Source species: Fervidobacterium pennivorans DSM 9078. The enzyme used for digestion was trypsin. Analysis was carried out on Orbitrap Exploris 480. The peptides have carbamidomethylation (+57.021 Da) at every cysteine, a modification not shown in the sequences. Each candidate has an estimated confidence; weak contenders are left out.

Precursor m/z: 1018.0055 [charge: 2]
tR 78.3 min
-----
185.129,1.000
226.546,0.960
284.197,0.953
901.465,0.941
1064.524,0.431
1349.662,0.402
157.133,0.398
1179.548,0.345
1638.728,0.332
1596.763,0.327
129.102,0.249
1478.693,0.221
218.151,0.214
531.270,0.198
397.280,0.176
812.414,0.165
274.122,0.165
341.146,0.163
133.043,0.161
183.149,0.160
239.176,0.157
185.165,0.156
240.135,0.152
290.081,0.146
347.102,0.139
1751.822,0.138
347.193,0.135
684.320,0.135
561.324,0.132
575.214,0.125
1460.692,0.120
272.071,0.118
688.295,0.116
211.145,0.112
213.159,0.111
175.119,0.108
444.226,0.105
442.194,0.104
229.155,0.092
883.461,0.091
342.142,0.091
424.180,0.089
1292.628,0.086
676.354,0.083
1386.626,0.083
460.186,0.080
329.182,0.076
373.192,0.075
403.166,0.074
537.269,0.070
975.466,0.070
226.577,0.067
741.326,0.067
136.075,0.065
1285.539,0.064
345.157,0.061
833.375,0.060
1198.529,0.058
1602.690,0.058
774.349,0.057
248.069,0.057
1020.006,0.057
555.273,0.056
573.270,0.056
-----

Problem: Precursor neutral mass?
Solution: Neutral mass = 2 × (m/z − 1.00728) = 2033.996 Da.

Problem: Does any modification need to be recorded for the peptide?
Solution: The answer is no.

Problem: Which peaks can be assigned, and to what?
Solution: 218.151 = y2 | 347.193 = y3 | 561.324 = y5 | 676.354 = y6 | 901.465 = y8 | 1064.524 = y9 | 1179.548 = y10 | 1292.628 = y11 | 1349.662 = y12 | 1478.693 = y13 | 1638.728 = y14 | 1751.822 = y15 | 185.129 = b2 | 284.197 = b3 | 397.280 = b4 | 329.182 = y3-H2O | 883.461 = y8-H2O | 1460.692 = y13-H2O | 157.133 = a2 | 185.165 = internal IV-CO | 213.159 = internal IV | 272.071 = internal CE-H2O | 274.122 = internal LC | 290.081 = internal CE | 341.146 = internal PQD | 347.102 = internal CEG | 373.192 = internal VLC | 403.166 = internal LCE | 442.194 = internal PQDT | 460.186 = internal LCEG | 684.320 = internal PQDTIE | 133.043 = imm. C(cam) | 136.075 = imm. Y

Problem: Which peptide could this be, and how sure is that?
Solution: {"AIVLCEGLDYPQDTIEKA": "99%"}

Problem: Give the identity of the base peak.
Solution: Peak at m/z 185.129, assigned b2: the first 2 residues (AI), charge 1+.

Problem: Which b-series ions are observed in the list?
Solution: b2, b3 and b4.

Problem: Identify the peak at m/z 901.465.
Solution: m/z 901.465 is identified as y8, representing the last 8 residues (PQDTIEKA), charge 1+.

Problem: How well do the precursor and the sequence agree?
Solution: The calculated m/z equals 1018.0063; accordingly, the error equals -0.7 ppm.